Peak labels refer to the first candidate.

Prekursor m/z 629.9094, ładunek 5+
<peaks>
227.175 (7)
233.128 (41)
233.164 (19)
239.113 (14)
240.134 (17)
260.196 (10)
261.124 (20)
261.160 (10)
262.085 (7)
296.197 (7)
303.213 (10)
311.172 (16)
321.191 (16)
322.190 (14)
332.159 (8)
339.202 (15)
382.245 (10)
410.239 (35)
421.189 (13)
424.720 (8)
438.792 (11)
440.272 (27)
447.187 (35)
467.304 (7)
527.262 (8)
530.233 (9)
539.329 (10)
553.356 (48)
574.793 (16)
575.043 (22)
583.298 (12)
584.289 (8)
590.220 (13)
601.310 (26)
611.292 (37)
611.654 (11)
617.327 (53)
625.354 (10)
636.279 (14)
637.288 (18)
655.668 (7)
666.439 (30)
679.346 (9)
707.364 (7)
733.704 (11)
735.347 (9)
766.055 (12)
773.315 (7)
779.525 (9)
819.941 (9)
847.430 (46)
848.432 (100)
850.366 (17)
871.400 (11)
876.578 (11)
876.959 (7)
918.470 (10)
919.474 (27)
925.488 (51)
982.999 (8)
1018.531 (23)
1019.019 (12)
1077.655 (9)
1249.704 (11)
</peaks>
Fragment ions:
* 227.175 = int LI
* 233.128 = int PY-CO
* 233.164 = a2
* 261.124 = int PY
* 261.160 = b2
* 262.085 = int C(cam)T
* 303.213 = y2
* 332.159 = int PYA
* 421.189 = b3
* 438.792 = y7(2+)
* 440.272 = y3
* 447.187 = int DPYA
* 467.304 = y8(2+)
* 539.329 = y10(2+)
* 553.356 = y4
* 617.327 = y17(3+)
* 625.354 = y12(2+)
* 636.279 = b6
* 655.668 = y18(3+)
* 666.439 = y5
* 679.346 = y19(3+)
* 733.704 = y20(3+)
* 735.347 = b7
* 766.055 = y21(3+)
* 779.525 = y6
* 819.941 = y15(2+)
* 850.366 = b8
* 876.578 = y7
* 876.959 = y16(2+)
* 925.488 = y17(2+)
* 982.999 = y18(2+)
* 1077.655 = y10
* 1249.704 = y12
ID: FLC(cam)TGGVDPYADPNTC(cam)KGDSGGPLIIHKR
Est. probability: 99%
Modifications: carbamidomethylation on C3 and carbamidomethylation on C16; Matched intensity: 49%; Cleavages seen: 20 of 28; Residues whose order the peaks leave open: F1-L2, T4-G6, T15-K17, G18-D19, S20-G21, K28-R29

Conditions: The sample was digested using trypsin.